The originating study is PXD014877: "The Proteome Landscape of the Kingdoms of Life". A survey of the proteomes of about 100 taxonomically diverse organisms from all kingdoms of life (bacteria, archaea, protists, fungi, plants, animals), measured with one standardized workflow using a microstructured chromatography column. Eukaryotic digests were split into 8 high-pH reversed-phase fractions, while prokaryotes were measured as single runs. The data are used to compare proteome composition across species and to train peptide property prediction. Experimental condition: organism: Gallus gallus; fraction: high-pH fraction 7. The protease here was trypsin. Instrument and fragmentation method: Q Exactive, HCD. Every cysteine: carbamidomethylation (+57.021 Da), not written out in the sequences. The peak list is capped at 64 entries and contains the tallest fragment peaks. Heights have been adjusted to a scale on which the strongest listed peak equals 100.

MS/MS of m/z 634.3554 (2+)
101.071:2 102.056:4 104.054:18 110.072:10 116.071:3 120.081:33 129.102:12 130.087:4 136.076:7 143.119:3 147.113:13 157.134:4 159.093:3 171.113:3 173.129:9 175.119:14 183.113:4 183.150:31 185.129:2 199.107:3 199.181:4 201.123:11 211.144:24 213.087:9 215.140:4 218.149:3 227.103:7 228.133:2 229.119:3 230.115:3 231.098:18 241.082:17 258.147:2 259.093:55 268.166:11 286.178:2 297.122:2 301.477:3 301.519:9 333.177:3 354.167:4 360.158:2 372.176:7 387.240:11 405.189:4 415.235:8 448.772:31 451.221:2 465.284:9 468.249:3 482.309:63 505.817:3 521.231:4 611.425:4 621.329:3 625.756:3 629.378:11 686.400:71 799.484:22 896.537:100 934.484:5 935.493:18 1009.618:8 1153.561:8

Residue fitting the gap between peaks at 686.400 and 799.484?
With a residue mass of 113.084, leucine or isoleucine (L/I) matches the gap of 113.084.

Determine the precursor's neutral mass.
That works out to 1266.696 Da: (m/z − 1.00728) × 2.

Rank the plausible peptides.
EELPLGFPPLR
Reliability: 0.99
Other possibilities: none close

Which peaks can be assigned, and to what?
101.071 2 unassigned
102.056 4 a1
104.054 18 unassigned
110.072 10 unassigned
116.071 3 unassigned
120.081 33 imm F
129.102 12 unassigned
130.087 4 unassigned
136.076 7 unassigned
143.119 3 int(LG-CO)
147.113 13 unassigned
157.134 4 unassigned
159.093 3 unassigned
171.113 3 int(LG)
173.129 9 unassigned
175.119 14 y1
183.113 4 unassigned
183.150 31 int(LP-CO)
185.129 2 unassigned
199.107 3 unassigned
199.181 4 unassigned
201.123 11 unassigned
211.144 24 int(LP)
213.087 9 unassigned
215.140 4 unassigned
218.149 3 unassigned
227.103 7 unassigned
228.133 2 unassigned
229.119 3 unassigned
230.115 3 unassigned
231.098 18 a2
241.082 17 b2-H2O
258.147 2 unassigned
259.093 55 b2
268.166 11 int(PLG)
286.178 2 unassigned
297.122 2 unassigned
301.477 3 unassigned
301.519 9 unassigned
333.177 3 unassigned
354.167 4 b3-H2O
360.158 2 unassigned
372.176 7 b3
387.240 11 unassigned
405.189 4 unassigned
415.235 8 int(PLGF)
448.772 31 y8++
451.221 2 b4-H2O
465.284 9 y4-NH3
468.249 3 unassigned
482.309 63 y4
505.817 3 unassigned
521.231 4 unassigned
611.425 4 unassigned
621.329 3 b6-H2O
625.756 3 unassigned
629.378 11 y5
686.400 71 y6
799.484 22 y7
896.537 100 y8
934.484 5 unassigned
935.493 18 unassigned
1009.618 8 y9
1153.561 8 unassigned

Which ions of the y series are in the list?
y1, y4, y5, y6, y7, y8 and y9.

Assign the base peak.
m/z 896.537 is identified as y8, representing the last 8 residues (PLGFPPLR), charge 1+.